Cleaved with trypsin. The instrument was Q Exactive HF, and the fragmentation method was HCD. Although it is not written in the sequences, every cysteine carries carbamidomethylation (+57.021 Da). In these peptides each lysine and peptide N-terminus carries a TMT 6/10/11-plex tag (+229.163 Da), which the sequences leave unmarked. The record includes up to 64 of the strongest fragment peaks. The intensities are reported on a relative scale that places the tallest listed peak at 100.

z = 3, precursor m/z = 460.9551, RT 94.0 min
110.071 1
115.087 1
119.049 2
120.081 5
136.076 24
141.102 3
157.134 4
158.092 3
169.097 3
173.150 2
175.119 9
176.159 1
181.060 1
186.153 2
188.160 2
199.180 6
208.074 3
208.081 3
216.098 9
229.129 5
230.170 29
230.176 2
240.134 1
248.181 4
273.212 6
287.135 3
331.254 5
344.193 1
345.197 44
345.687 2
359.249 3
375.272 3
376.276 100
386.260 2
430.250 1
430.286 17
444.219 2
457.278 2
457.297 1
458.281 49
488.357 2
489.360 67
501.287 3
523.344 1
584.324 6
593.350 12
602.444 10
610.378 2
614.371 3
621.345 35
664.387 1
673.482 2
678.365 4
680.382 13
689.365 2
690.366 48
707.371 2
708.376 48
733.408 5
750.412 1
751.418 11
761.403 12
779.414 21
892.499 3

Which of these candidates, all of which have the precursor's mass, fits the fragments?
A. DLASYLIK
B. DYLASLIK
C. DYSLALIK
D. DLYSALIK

D = DLYSALIK. A count of matched b and y ions gives 7 for A, 7 for B, 8 for C and 10 for D.

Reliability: 99%
Assignments:
376.276,y1
489.360,y2
458.281,b2
690.366,b4-18
708.376,b4
345.197,b1
621.345,b3
230.170,intact tag
136.076,immonium Y
779.414,b5
430.286,a2
680.382,a4
593.350,a3
761.403,b5-18
751.418,a5
602.444,y3
359.249,y1-17
892.499,b6
673.482,y4